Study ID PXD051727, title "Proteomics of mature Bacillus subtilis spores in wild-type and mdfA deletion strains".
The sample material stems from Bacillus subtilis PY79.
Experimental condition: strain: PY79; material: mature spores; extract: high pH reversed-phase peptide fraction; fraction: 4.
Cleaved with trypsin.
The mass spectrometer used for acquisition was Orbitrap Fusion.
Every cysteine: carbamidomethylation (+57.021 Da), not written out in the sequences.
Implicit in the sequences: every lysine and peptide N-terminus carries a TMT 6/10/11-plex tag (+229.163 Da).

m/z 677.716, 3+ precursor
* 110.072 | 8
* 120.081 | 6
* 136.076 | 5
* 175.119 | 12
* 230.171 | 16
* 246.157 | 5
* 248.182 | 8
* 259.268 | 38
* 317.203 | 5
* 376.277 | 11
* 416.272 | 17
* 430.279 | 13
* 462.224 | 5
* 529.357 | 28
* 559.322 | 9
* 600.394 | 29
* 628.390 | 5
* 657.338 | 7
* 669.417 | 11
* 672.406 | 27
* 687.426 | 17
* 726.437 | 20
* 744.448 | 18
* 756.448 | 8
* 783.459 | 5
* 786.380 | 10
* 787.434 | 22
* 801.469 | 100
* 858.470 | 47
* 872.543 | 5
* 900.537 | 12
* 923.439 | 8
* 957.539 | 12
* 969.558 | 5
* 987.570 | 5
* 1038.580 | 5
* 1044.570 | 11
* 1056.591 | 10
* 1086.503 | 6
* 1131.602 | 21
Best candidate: SVIASGGVSSVADLEALAR
ID confidence: 0.99
Mods: only the fixed ones
Chemical formula: C84[13C]4H152N23[15N]O30
Calculated monoisotopic mass: 2030.1211 Da
Share of listed intensity explained: 79%
Backbone bonds with an ion: 17 of 18
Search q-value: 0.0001
Protein match: 1-(5-phosphoribosyl)-5-[(5-phosphoribosylamino)methylideneamino] imidazole-4-carboxamide isomerase (hisA, O35006)
Neutral mass: 2030.126 Da
Order taken from the database: A16-L17
Fragment assignments:
y1+: 175.119
intact tag: 230.171
y2+: 246.157
b1+: 317.203
b2+: 416.272
y4+: 430.279
b3+: 529.357
y5+: 559.322
b4+: 600.394
b5-H2O+: 669.417
y6+: 672.406
b5+: 687.426
b6-H2O+: 726.437
b6+: 744.448
b7-H2O+: 783.459
y7+: 787.434
b7+: 801.469
y8+: 858.470
a8+: 872.543
b8+: 900.537
y9+: 957.539
b9-H2O+: 969.558
b9+: 987.570
y10+: 1044.570
b10-H2O+: 1056.591
y11+: 1131.602